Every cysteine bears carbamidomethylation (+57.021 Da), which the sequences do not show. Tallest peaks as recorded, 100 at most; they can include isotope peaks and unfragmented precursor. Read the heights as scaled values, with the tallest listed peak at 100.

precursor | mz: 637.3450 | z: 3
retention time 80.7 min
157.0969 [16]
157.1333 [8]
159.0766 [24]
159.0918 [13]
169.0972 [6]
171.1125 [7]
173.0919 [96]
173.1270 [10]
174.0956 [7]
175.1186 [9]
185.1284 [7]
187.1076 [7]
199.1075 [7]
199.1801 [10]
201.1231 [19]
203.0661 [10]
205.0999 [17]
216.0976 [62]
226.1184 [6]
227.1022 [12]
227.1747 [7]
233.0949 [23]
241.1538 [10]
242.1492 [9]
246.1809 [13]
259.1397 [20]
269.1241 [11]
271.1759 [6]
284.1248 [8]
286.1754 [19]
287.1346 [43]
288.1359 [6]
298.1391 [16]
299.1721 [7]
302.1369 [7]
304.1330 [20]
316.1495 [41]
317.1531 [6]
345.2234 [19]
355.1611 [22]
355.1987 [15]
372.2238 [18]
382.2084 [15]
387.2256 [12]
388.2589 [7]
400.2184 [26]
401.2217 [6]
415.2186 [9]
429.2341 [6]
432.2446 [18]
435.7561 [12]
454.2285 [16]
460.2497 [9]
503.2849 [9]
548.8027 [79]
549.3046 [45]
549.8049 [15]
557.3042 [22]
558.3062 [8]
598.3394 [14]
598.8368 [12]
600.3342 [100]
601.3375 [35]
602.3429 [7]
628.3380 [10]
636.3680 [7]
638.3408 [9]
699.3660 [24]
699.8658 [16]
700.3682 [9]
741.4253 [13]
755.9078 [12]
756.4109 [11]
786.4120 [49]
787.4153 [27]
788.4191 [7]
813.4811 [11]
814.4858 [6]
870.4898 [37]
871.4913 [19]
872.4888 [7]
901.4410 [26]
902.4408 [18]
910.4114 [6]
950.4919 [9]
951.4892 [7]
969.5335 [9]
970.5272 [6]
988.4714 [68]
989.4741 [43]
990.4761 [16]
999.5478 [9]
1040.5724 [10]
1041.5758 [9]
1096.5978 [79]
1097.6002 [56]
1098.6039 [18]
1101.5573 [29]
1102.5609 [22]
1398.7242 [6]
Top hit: TGGALISDVPEGPAKEAGLK (firm)
PTMs: none | Molecular formula: C83H140N22O29 | Mass error: -1.3 ppm | Cleavages seen: 12 of 19 | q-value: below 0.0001 | Protein: Probable periplasmic serine endoprotease DegP-like (SPO1333, Q5LTS9) | Location: 291-310 | Organism: Ruegeria pomeroyi | Measured neutral mass: 1909.013 Da | Order not fixed by the main ion series: T1-G2, P13-E16, A17-K20
Fragment ions: 159.0766 [b2] | 216.0976 [b3] | 226.1184 [int. GPA] | 242.1492 [int. GAL] | 259.1397 [a4] | 269.1241 [b4-H2O] | 284.1248 [int. PEG] | 287.1346 [b4] | 288.1359 [b4 M+1] | 298.1391 [int. ISD-H2O] | 299.1721 [int. GGAL] | 302.1369 [int. SDV] | 316.1495 [int. ISD] | 317.1531 [int. ISD M+1] | 355.1611 [int. EGPA] | 372.2238 [a5] | 382.2084 [b5-H2O] | 388.2589 [y4] | 400.2184 [b5] | 401.2217 [b5 M+1] | 415.2186 [int. ISDV] | 429.2341 [int. LISD] | 435.7561 [y9^2] | 548.8027 [y11^2] | 549.3046 [y11^2 M+1] | 549.8049 [y11^2 M+2] | 598.3394 [y12^2] | 598.8368 [y12^2 M+1] | 600.3342 [b7] | 601.3375 [b7 M+1] | 602.3429 [b7 M+2] | 699.3660 [y14^2] | 699.8658 [y14^2 M+1] | 700.3682 [y14^2 M+2] | 755.9078 [y15^2] | 756.4109 [y15^2 M+1] | 813.4811 [y8] | 814.4858 [y8 M+1] | 999.5478 [y10] | 1096.5978 [y11] | 1097.6002 [y11 M+1] | 1098.6039 [y11 M+2]
Apparently also in the isolation window: TALSDWPAGEVK [z=2] - 173.0919 [b2] | 246.1809 [y2] | 286.1754 [b3] | 432.2446 [y4] | 503.2849 [y5] | 786.4120 [y7] | 901.4410 [y8] | 988.4714 [y9] | 1101.5573 [y10]

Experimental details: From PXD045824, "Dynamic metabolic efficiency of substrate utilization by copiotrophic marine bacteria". Species in the dataset: Alteromonas macleodii and Ruegeria pomeroyi DSS-3. Conditions of this sample: strain: DSS-3; material: cells; medium: acetate. The digestion used trypsin. The instrument was Orbitrap Fusion.